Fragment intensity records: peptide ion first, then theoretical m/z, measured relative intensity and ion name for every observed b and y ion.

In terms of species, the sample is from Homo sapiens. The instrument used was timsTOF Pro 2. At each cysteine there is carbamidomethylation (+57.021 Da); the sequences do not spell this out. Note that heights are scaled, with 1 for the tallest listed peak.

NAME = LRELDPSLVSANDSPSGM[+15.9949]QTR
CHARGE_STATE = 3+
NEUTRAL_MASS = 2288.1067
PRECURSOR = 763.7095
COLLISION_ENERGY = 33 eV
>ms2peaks
396.687=0.61 <y7^2>,
462.761=0.65 <b8^2>,
512.295=0.60 <b9^2>,
512.319=0.41 <b4>,
551.261=0.28 <y4>,
554.738=0.44 <y10^2>,
555.811=0.53 <b10^2>,
590.257=0.55 <y11^2>,
627.346=1.00 <b5>,
633.773=0.04 <y12^2>,
695.314=0.50 <y6>,
705.865=0.61 <b13^2>,
792.367=0.58 <y7>,
811.431=0.45 <b7>,
879.399=0.38 <y8>,
924.515=0.45 <b8>,
994.426=0.46 <y9>,
1023.583=0.26 <b9>,
1108.469=0.41 <y10>,
1179.506=0.28 <y11>

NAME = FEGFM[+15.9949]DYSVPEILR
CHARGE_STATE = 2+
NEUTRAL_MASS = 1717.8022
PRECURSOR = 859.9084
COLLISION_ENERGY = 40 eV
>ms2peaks
277.118=0.51 <b2>,
288.203=0.24 <y2>,
334.140=0.45 <b3>,
481.208=0.14 <b4>,
530.330=0.22 <y4>,
627.382=1.00 <y5>,
628.244=0.19 <b5>,
726.451=0.31 <y6>,
743.271=0.15 <b6>,
813.483=0.45 <y7>,
906.334=0.24 <b7>,
976.546=0.21 <y8>,
1091.573=0.32 <y9>,
1092.434=0.23 <b9>,
1238.609=0.07 <y10>

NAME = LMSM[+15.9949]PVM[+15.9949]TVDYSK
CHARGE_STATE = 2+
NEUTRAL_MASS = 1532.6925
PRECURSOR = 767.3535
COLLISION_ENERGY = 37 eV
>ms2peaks
332.164=0.71 <b3>,
397.208=0.69 <y3>,
479.199=0.52 <b4>,
512.235=0.49 <y4>,
675.320=1.00 <b6>,
712.351=0.58 <y6>,
859.387=0.19 <y7>,
1055.508=0.77 <y9>,
1137.499=0.62 <b10>

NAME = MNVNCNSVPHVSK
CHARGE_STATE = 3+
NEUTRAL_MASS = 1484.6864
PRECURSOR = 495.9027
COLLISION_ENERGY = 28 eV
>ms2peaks
246.091=0.10 <b2>,
284.166=0.34 <y5^2>,
333.213=0.29 <y3>,
333.700=0.24 <y6^2>,
345.159=0.11 <b3>,
434.238=0.33 <y8^2>,
459.202=0.11 <b4>,
470.272=0.16 <y4>,
514.253=0.26 <y9^2>,
567.325=1.00 <y5>,
571.275=0.40 <y10^2>,
619.233=0.19 <b5>,
620.809=0.02 <y11^2>,
666.393=0.23 <y6>,
677.830=0.24 <y12^2>,
733.276=0.17 <b6>,
753.425=0.23 <y7>,
820.308=0.21 <b7>,
867.468=0.12 <y8>,
1016.429=0.11 <b9>,
1027.499=0.11 <y9>,
1141.542=0.24 <y10>